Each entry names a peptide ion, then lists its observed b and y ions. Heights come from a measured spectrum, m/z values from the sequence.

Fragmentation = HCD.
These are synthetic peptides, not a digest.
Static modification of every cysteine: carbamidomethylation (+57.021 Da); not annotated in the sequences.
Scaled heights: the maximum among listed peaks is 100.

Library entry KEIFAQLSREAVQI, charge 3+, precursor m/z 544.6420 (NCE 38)
[132.102] 100 = y1
[258.145] 23 = b2
[260.160] 10 = y2
[295.171] 2 = b5++
[371.229] 37 = b3
[458.267] 3 = y8++
[518.297] 29 = b4
[537.309] 13 = b9++
[589.334] 20 = b5
[601.830] 51 = b10++
[637.349] 75 = b11++
[686.883] 10 = b12++
[717.393] 12 = b6
[802.442] 12 = y7
[830.477] 4 = b7
[915.526] 5 = y8
[917.509] 4 = b8
[1273.690] 11 = b11

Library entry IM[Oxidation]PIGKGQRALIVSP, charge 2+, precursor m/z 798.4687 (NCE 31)
[116.071] 24 = y1
[203.103] 39 = y2
[261.127] 58 = b2
[358.180] 5 = b3
[471.264] 6 = b4
[534.803] 5 = b10++
[591.345] 16 = b11++
[619.883] 3 = y12++
[647.887] 19 = b12++
[668.409] 45 = y13++
[697.421] 19 = b13++
[740.937] 16 = b14++
[741.927] 8 = y14++
[940.557] 21 = y9
[1068.652] 10 = y10
[1125.674] 39 = y11
[1181.682] 3 = b11
[1238.758] 7 = y12
[1294.766] 7 = b12
[1335.811] 100 = y13
[1393.835] 7 = b13

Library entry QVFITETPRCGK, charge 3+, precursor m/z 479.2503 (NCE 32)
[147.113] 12 = y1
[204.134] 3 = y2
[228.134] 8 = b2
[309.163] 11 = y5++
[359.687] 26 = y6++
[364.165] 4 = y3
[375.203] 1 = b3
[424.208] 12 = y7++
[474.732] 100 = y8++
[520.266] 3 = y4
[531.274] 29 = y9++
[589.334] 3 = b5
[604.808] 23 = y10++
[617.319] 59 = y5
[645.319] 4 = b11++
[654.342] 2 = y11++
[718.366] 42 = y6
[718.377] 42 = b6
[847.409] 23 = y7
[948.457] 56 = y8
[1061.541] 3 = y9

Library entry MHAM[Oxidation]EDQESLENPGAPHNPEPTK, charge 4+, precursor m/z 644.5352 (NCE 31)
[147.113] 20 = y1
[244.093] 16 = b4++
[248.160] 5 = y2
[269.107] 13 = b2
[340.144] 10 = b3
[345.213] 23 = y3
[366.128] 12 = b6++
[382.196] 7 = y11+++
[420.211] 4 = y12+++
[430.157] 11 = b7++
[460.235] 17 = y8++
[487.179] 7 = b4
[494.679] 13 = b8++
[495.754] 7 = y9++
[524.265] 15 = y10++
[571.309] 17 = y5
[572.791] 100 = y11++
[616.222] 11 = b5
[629.812] 29 = y12++
[694.334] 24 = y13++
[731.249] 27 = b6
[750.876] 15 = y14++
[794.392] 22 = y15++
[815.364] 6 = y22+++
[822.410] 7 = y7
[859.307] 20 = b7
[919.463] 41 = y8
[988.350] 10 = b8
[1047.522] 10 = y10
[1075.382] 11 = b9
[1144.575] 19 = y11

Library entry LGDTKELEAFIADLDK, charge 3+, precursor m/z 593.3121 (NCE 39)
[147.113] 33 = y1
[171.113] 13 = b2
[258.145] 3 = b5++
[262.140] 66 = y2
[286.140] 10 = b3
[337.690] 1 = y6++
[375.224] 48 = y3
[379.208] 1 = b7++
[387.187] 9 = b4
[411.224] 1 = y7++
[443.729] 1 = b8++
[490.251] 39 = y4
[515.282] 7 = b5
[561.288] 100 = y5
[644.325] 22 = b6
[674.372] 49 = y6
[696.374] 2 = y12++
[757.409] 9 = b7
[821.440] 18 = y7
[886.452] 9 = b8
[892.477] 15 = y8
[957.489] 16 = b9
[1021.520] 6 = y9
[1104.557] 5 = b10
[1134.604] 6 = y10
[1263.647] 4 = y11

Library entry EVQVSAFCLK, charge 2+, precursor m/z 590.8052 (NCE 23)
[147.113] 4 = y1
[229.118] 12 = b2
[260.197] 3 = y2
[357.177] 23 = b3
[363.186] 3 = y6++
[412.720] 1 = y7++
[420.228] 10 = y3
[456.245] 8 = b4
[476.750] 30 = y8++
[526.284] 3 = y9++
[543.277] 3 = b5
[567.296] 20 = y4
[614.314] 1 = b6
[638.333] 25 = y5
[725.365] 100 = y6
[761.383] 1 = b7
[824.433] 48 = y7
[921.413] 1 = b8
[952.492] 27 = y8
[1034.498] 1 = b9

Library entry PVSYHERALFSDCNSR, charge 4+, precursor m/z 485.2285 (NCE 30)
[175.119] 35 = y1
[197.128] 33 = b2
[262.151] 46 = y2
[268.616] 9 = y4++
[292.645] 6 = b5++
[351.854] 17 = b9+++
[376.194] 96 = y3
[400.877] 15 = b10+++
[435.217] 18 = b7++
[447.224] 5 = b4
[468.230] 22 = b12+++
[470.735] 69 = b8++
[527.277] 100 = b9++
[536.225] 94 = y4
[600.812] 45 = b10++
[614.285] 6 = y15+++
[644.328] 23 = b11++
[651.252] 53 = y5
[701.841] 48 = b12++
[738.284] 25 = y6

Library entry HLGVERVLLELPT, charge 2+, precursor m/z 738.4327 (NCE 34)
[120.066] 1 = y1
[217.118] 100 = y2
[251.150] 42 = b2
[308.172] 2 = b3
[330.202] 7 = y3
[346.696] 2 = b6++
[396.230] 3 = b7++
[407.240] 2 = b4
[452.772] 10 = b8++
[509.314] 10 = b9++
[536.283] 1 = b5
[573.835] 48 = b10++
[630.377] 15 = b11++
[678.904] 1 = b12++
[692.384] 2 = b6
[791.452] 2 = b7
[904.536] 4 = b8
[940.583] 1 = y8
[1017.620] 5 = b9
[1069.625] 2 = y9
[1146.663] 46 = b10
[1168.694] 2 = y10
[1225.715] 27 = y11
[1259.747] 23 = b11
[1338.799] 9 = y12

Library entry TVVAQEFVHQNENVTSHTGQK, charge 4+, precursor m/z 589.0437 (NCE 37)
[147.113] 15 = y1
[201.123] 100 = b2
[300.192] 6 = b3
[332.193] 22 = y3
[379.693] 3 = y7++
[433.241] 32 = y4
[526.925] 3 = y14+++
[570.296] 19 = b10++
[570.299] 19 = y5
[657.331] 27 = y6
[671.821] 4 = y12++
[740.350] 35 = y13++
[758.379] 61 = y7
[789.885] 5 = y14++
[857.448] 7 = y8
[863.419] 8 = y15++
[927.940] 9 = y16++
[971.490] 11 = y9
[1027.488] 8 = y18++
[1100.533] 5 = y10
[1214.576] 15 = y11
[1342.635] 8 = y12
[1479.693] 4 = y13

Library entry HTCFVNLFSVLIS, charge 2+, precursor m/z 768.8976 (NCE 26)
[110.071] 26 = immonium H
[436.708] 24 = b7++
[510.242] 50 = b8++
[553.758] 43 = b9++
[603.292] 39 = b10++
[645.281] 22 = b5
[659.834] 28 = b11++
[872.408] 41 = b7
[1106.509] 35 = b9
[1205.577] 67 = b10
[1318.661] 100 = b11

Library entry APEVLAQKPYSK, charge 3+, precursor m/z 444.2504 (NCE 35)
[147.113] 50 = y1
[169.097] 23 = b2
[199.108] 32 = y3++
[234.145] 35 = y2
[247.634] 13 = y4++
[298.140] 15 = b3
[311.682] 3 = y5++
[375.711] 4 = y6++
[397.208] 24 = y3
[411.229] 17 = y7++
[467.771] 23 = y8++
[494.261] 100 = y4
[510.292] 14 = b5
[517.306] 20 = y9++
[581.827] 25 = y10++
[622.356] 26 = y5
[630.353] 13 = y11++
[750.414] 17 = y6
[821.452] 33 = y7
[934.536] 20 = y8
[1033.604] 4 = y9

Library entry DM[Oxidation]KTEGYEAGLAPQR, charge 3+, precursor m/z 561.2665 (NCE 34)
[175.119] 26 = y1
[200.619] 21 = y3++
[236.137] 8 = y4++
[263.070] 8 = b2
[292.679] 1 = y5++
[303.178] 5 = y2
[339.642] 1 = b6++
[356.709] 1 = y7++
[391.165] 3 = b3
[400.230] 100 = y3
[421.173] 4 = b7++
[471.267] 81 = y4
[485.695] 12 = b8++
[492.212] 3 = b4
[521.213] 5 = b9++
[549.724] 4 = b10++
[584.352] 26 = y5
[621.255] 4 = b5
[641.373] 84 = y6
[678.276] 8 = b6
[690.311] 2 = b13++
[712.410] 43 = y7
[841.340] 6 = b7
[841.453] 5 = y8
[970.382] 4 = b8
[1098.441] 5 = b10

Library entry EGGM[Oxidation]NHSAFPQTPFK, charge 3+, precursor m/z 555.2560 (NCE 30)
[147.113] 17 = y1
[187.071] 4 = b2
[244.093] 2 = b3
[294.181] 4 = y2
[359.200] 62 = y6++
[391.234] 29 = y3
[432.734] 7 = y7++
[492.282] 21 = y4
[580.298] 3 = y10++
[620.340] 15 = y5
[637.320] 2 = y11++
[717.393] 100 = y6
[739.348] 6 = y13++
[767.859] 9 = y14++
[800.299] 3 = b8
[864.461] 7 = y7
[935.499] 4 = y8
[1022.531] 2 = y9